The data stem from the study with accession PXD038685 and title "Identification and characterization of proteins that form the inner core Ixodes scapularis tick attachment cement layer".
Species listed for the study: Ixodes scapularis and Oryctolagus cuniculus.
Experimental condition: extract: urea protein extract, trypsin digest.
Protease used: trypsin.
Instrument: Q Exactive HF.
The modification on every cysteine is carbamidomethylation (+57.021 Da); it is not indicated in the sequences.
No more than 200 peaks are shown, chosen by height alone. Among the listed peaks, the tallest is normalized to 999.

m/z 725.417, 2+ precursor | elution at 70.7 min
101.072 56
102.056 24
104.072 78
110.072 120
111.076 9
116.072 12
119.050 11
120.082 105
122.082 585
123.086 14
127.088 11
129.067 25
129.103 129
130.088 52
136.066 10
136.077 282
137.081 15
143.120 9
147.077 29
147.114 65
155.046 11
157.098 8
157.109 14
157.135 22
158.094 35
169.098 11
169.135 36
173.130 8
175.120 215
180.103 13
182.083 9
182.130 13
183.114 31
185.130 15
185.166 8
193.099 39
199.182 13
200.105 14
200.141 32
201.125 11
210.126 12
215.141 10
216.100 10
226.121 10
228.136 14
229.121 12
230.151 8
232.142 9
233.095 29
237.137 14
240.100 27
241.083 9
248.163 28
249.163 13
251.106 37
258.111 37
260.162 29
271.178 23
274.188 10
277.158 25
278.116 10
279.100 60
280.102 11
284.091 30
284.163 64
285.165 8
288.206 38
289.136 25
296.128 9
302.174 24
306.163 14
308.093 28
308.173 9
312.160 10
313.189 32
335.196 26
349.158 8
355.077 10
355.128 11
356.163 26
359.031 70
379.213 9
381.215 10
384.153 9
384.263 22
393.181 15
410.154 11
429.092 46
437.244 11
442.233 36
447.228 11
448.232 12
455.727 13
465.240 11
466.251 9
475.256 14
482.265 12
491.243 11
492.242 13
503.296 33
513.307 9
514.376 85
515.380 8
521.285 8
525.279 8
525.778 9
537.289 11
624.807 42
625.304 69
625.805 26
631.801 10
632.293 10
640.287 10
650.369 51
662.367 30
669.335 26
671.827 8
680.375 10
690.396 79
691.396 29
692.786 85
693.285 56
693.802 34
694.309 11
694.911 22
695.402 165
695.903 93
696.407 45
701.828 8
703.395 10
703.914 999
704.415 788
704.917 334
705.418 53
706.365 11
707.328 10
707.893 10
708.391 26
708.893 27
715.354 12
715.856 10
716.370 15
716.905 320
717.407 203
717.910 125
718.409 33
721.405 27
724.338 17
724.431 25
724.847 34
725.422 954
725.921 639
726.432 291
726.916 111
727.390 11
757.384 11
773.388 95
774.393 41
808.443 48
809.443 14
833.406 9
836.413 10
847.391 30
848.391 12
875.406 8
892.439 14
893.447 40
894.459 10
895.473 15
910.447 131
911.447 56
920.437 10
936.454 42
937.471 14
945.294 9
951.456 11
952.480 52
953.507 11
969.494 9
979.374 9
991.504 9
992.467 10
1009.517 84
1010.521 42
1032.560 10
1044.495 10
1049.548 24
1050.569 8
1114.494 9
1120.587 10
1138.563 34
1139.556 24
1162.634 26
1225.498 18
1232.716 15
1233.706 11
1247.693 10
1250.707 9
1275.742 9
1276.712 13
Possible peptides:
- RYQK(carb)STELLIR	possible, 55%
- none of these	possible, 45%
Neutral mass: 1448.819 Da
Assigned peaks:
| m/z | ion |
|---|---|
| 101.072 | Imm-Q |
| 102.056 | Imm-E |
| 136.077 | Imm-Y |
| 137.081 | Imm-Y M+1 |
| 157.109 | y_1-H2O+ |
| 158.094 | y_1-NH3+ |
| 175.120 | y_1+ |
| 271.178 | y_2-NH3+ |
| 288.206 | y_2+ |
| 384.263 | y_3-NH3+ |
| 448.232 | b_3+ |
| 514.376 | y_4+ |
| 515.380 | y_4+ M+1 |
| 525.279 | b_8++ |
| 525.778 | b_8++ M+1 |
| 706.365 | b_5+ |
| 716.905 | precursor-NH3++ |
| 717.407 | precursor-NH3++ M+1 |
| 717.910 | precursor-NH3++ M+2 |
| 718.409 | precursor-NH3++ M+3 |
| 725.422 | precursor++ |
| 725.921 | precursor++ M+1 |
| 936.454 | b_7+ |
| 1049.548 | b_8+ |
| 1162.634 | b_9+ |
| 1276.712 | y_10-NH3+ |